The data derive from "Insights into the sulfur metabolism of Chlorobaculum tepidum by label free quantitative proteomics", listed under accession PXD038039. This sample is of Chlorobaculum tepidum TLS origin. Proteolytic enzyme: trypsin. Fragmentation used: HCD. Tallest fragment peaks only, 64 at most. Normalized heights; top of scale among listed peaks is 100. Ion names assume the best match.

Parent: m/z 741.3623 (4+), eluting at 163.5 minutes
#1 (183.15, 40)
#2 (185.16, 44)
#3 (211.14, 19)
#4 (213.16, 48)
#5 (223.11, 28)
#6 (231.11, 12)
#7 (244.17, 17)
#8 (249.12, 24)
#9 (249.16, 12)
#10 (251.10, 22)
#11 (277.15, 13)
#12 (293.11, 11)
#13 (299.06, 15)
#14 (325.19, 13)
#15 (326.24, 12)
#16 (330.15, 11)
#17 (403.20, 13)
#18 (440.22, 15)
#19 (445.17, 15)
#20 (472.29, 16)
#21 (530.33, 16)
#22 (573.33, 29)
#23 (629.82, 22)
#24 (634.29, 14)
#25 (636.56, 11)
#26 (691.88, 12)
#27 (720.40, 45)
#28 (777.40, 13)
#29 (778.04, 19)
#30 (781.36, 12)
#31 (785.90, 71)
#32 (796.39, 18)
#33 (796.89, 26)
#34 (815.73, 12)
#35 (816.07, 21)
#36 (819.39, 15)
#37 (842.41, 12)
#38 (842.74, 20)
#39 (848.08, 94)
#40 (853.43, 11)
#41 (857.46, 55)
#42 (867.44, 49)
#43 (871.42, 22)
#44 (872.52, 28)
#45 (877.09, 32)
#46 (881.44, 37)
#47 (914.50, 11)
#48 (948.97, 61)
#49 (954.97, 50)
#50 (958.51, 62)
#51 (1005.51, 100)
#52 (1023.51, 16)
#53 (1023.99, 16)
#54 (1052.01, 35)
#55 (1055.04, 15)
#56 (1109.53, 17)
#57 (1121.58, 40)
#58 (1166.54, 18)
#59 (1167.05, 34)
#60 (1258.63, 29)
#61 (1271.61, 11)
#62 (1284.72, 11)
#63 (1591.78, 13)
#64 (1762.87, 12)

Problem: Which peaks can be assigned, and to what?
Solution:
472.29 → y4
573.33 → y5
720.40 → y6
857.46 → y7
958.51 → y8
1121.58 → y9
1258.63 → y10
629.82 → y10++
1591.78 → y13
796.39 → y13++
881.44 → y15++
954.97 → y16++
1023.51 → y17++
1052.01 → y18++
1109.53 → y19++
1166.54 → y20++
778.04 → y20+++
815.73 → y21+++
1271.61 → y22++
848.08 → y22+++
877.09 → y23+++
403.20 → b4-H2O
183.15 → internal PL-CO
211.14 → internal PL
223.11 → internal YS-CO
231.11 → internal FT-H2O
249.12 → internal FT
251.10 → internal YS
325.19 → internal PLN
440.22 → internal PLND
634.29 → internal PLNDGH
796.89 → y13++ isotope
816.07 → y21+++ isotope
1167.05 → y20++ isotope

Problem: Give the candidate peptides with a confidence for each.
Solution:
  AVYSPLNDGHFGLGFEHYTHFTSPIR | 99%

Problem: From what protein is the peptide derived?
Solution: Ribonuclease R (rnr, Q8KF23), residues 543 to 568.

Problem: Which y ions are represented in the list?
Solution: y4, y5, y6, y7, y8, y9, y10, y13, y15, y16, y17, y18, y19, y20, y21, y22 and y23.